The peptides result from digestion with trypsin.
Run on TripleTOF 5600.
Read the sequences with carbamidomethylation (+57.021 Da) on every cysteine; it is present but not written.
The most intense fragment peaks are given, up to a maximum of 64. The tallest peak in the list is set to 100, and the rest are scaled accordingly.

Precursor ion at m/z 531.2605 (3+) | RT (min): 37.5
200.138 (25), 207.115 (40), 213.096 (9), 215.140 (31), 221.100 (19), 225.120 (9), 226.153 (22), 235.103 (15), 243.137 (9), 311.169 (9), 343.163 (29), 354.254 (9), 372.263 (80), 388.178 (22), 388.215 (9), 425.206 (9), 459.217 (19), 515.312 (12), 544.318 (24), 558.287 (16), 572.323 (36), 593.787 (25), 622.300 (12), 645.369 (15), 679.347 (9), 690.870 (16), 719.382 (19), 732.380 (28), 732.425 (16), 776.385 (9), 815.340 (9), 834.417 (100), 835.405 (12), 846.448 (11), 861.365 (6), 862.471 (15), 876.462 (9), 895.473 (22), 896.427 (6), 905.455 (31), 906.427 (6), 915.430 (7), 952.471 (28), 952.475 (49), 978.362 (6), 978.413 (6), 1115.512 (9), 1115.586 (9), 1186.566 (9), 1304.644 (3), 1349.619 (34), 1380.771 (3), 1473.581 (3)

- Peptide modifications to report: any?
  None.

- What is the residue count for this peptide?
  The peptide is 14 residues long.

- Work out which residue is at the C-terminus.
  It is lysine (K).

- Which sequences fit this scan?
  EIYAYGYSTGDPKK (firm, 99%)

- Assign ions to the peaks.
  215.140	a2
225.120	b2-H2O
243.137	b2
372.263	y3
459.217	b4-H2O
544.318	y5
593.787	y11++
645.369	y6
732.380	y7
952.475	y9
1186.566	y11
1349.619	y12